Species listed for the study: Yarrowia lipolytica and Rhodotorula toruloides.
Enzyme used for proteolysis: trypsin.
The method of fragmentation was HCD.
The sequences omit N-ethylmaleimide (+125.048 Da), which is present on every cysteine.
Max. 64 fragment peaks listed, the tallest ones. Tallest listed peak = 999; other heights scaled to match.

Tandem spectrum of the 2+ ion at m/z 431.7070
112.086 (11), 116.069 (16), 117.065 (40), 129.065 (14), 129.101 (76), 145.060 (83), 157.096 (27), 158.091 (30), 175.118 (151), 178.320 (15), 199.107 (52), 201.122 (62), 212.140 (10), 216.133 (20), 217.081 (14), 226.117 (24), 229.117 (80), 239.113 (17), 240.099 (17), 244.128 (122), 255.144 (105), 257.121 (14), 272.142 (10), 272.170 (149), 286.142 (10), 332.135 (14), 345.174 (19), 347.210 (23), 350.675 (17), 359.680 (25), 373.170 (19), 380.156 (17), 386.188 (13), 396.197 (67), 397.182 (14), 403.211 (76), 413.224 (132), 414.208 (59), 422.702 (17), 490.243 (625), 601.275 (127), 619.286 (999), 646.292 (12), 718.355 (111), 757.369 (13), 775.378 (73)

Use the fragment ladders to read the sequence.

Precursor m/z 431.7070 at 2+ works out to 861.399 Da neutral mass.

y ladder, read from the C-terminal end, beginning with water plus a proton (19.018):
y1 175.118: +156.100 = R
y2 272.170: +97.052 = P
y3 403.211: +131.041 = M
y4 490.243: +87.032 = S
y5 619.286: +129.043 = E
y6 718.355: +99.069 = V
y7 775.378: +57.023 = G
Final y -> MH+: 87.03 = S

With a proton (1.007) as the starting point, the b ladder from the N-terminus reads:
b2 145.060: +144.053 = a gap that fits G + S (order open)
b3 244.128: +99.068 = V
b4 373.170: +129.042 = E

The match is SGVESMPR (calculated mass 861.401 Da).

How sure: confident
Identified fragments: Imm-R-NH3 = 112.09, a2 = 117.07, internal-GV-CO = 129.10, b2 = 145.06, internal-GV = 157.10, y1-NH3 = 158.09, y1 = 175.12, internal-VE-CO = 201.12, a3 = 216.13, internal-ES = 217.08, b3-H2O = 226.12, internal-VE = 229.12, b3 = 244.13, y2-NH3 = 255.14, y2 = 272.17, a4 = 345.17, y6-H2O^2 = 350.68, y6^2 = 359.68, b4 = 373.17, y3-NH3 = 386.19, y3 = 403.21, prec-H2O^2 = 422.70, y4 = 490.24, y5-H2O = 601.28, y5 = 619.29, y6 = 718.36, y7-H2O = 757.37, y7 = 775.38